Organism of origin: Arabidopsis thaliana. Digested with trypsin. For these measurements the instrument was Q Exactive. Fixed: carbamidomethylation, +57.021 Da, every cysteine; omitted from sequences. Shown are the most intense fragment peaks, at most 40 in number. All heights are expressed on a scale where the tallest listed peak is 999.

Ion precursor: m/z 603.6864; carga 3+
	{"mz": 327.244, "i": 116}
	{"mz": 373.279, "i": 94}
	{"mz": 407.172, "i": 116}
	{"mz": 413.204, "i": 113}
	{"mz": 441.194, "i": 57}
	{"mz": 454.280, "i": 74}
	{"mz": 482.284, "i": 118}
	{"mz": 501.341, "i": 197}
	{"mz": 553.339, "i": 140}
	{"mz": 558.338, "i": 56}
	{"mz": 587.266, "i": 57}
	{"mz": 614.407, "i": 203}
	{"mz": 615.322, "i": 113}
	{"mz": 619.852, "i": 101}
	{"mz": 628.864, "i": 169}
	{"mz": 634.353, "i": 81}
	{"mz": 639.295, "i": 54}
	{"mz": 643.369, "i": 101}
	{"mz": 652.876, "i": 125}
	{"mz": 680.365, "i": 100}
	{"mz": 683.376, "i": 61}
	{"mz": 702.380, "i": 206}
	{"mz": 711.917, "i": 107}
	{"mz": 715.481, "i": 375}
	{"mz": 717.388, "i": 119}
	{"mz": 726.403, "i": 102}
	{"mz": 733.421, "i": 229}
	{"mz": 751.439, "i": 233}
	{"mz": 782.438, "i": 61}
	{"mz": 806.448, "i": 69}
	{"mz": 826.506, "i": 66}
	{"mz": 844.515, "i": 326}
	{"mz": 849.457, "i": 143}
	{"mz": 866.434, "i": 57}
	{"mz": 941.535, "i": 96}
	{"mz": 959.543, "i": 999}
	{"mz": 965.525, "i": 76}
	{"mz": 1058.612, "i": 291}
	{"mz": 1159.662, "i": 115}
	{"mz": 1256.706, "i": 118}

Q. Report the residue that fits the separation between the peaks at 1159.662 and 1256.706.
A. With a residue mass of 97.053, proline (P) matches the gap of 97.044.

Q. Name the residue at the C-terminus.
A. That is lysine (K).

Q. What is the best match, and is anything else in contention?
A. VKVPEPTVDETIQILK
Certainty: 99%
Competing matches: none

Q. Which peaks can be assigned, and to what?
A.
  373.279 y3
  501.341 y4
  715.481 y6
  844.515 y7
  959.543 y8
  1058.612 y9
  1159.662 y10
  1256.706 y11
  628.864 y11(2+)
  327.244 b3
  553.339 b5
  751.439 b7
  965.525 b9
  826.506 y7-18
  941.535 y8-18
  619.852 y11-18(2+)
  782.438 y14-18(2+)
  733.421 b7-18
  413.204 internal PTVD

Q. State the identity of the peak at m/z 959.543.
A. The peak at m/z 959.543 comes from y8, that is, the last 8 residues (DETIQILK), charge 1+.

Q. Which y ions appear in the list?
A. y3, y4, y6, y7, y8, y9, y10 and y11.

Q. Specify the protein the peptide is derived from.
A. Chaperone protein ClpC1, chloroplastic (CLPC1, Q9FI56), residues 431 to 446.

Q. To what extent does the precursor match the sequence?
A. The error is +4.3 ppm, given a calculated m/z of 603.6838.